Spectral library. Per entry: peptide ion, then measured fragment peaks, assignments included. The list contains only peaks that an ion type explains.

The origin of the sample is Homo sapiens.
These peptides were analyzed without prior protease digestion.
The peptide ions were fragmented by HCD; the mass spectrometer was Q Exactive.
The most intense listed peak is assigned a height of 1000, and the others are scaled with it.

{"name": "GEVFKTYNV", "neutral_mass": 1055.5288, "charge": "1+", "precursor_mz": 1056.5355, "mz_values": [84.081, 187.071, 286.140, 405.214, 433.209, 561.303, 607.305, 624.336, 662.352, 771.402, 807.403, 825.411, 939.457, 1038.523], "intensity_values": [336, 213, 1000, 199, 460, 295, 227, 460, 960, 289, 442, 507, 270, 244], "ann": ["K-NH3 immonium", "b2", "b3", "a4", "b4", "b5", "y5-NH3", "y5", "b6", "y6", "b7-H2O", "b7", "b8", "precursor-H2O"]}
P(correct): 0.99

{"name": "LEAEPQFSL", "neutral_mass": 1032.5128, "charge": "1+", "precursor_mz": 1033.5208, "mz_values": [86.097, 243.132, 314.172, 373.187, 443.212, 460.220, 573.307, 574.289, 591.314, 668.324, 815.391, 902.414], "intensity_values": [146, 75, 63, 264, 86, 115, 58, 87, 1000, 101, 98, 48], "ann": ["L/I immonium", "b2", "b3", "PQF internal", "b4", "PQFS internal", "y5-H2O", "y5-NH3", "y5", "b6", "b7", "b8"]}
P(correct): 0.99

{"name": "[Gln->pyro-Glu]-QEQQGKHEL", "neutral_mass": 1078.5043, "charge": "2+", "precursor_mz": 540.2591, "mz_values": [84.045, 84.081, 86.097, 101.071, 102.055, 110.071, 241.082, 243.134, 369.140, 386.167, 398.204, 410.191, 411.217, 411.710, 474.712, 531.259, 531.747, 583.321, 694.350, 801.360], "intensity_values": [419, 576, 629, 621, 484, 319, 452, 713, 632, 227, 439, 544, 285, 362, 1000, 469, 652, 809, 252, 642], "ann": ["a1", "K-NH3 immonium", "L/I immonium", "Q immonium", "E immonium", "H immonium", "b2", "y2-H2O", "b3", "EQQ internal", "y3", "b7 2+", "y7-H2O 2+", "y7-NH3 2+", "b8 2+", "precursor-H2O 2+", "precursor-NH3 2+", "y5", "y6-NH3", "b7-H2O"]}
P(correct): 0.99

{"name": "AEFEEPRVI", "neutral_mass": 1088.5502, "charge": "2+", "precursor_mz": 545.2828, "mz_values": [84.045, 86.097, 102.055, 120.081, 132.102, 173.092, 201.087, 249.124, 277.118, 348.156, 406.160, 445.243, 484.325, 613.368, 742.408, 889.478], "intensity_values": [199, 796, 527, 853, 602, 719, 735, 235, 296, 78, 99, 104, 1000, 491, 538, 831], "ann": ["E-H2O immonium", "L/I immonium", "E immonium", "F immonium", "y1", "a2", "b2", "EF-CO internal", "EF internal", "b3", "EFE internal", "y7 2+", "y4", "y5", "y6", "y7"]}
P(correct): 0.99